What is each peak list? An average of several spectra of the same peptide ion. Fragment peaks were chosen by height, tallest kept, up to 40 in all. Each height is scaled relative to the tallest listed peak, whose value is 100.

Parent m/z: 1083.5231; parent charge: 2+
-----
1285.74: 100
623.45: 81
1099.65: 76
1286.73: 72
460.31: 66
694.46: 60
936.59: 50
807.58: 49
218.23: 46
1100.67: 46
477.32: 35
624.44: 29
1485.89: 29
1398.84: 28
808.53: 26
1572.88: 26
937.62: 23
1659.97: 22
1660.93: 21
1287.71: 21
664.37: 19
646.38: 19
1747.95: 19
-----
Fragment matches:
218.23  y2 +AK
460.31  y4 +IE
623.45  y5 +Y
694.46  y6 +A
807.58  y7 +L
936.59  y8 +E
1099.65  y9 +Y
1285.74  y10 +W
1398.84  y11 +L
1485.89  y12 +S
1572.88  y13 +S
1659.97  y14 +S
664.37  b7-NH3
624.44  y5 M+1
808.53  y7 M+1
937.62  y8 M+1
1100.67  y9 M+1
1286.73  y10 M+1
1660.93  y14 M+1
Proposed sequence: FGNTSSSSLWYELAYIEAK
Confidence in the match: 99%
Elemental formula: C100H144N22O32; Order not fixed by the main ion series: F1-S5, I16-E17, A18-K19

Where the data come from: Sample organism: Zea mays. The fragments were produced by HCD. Fragment tolerance: 0.5 m/z.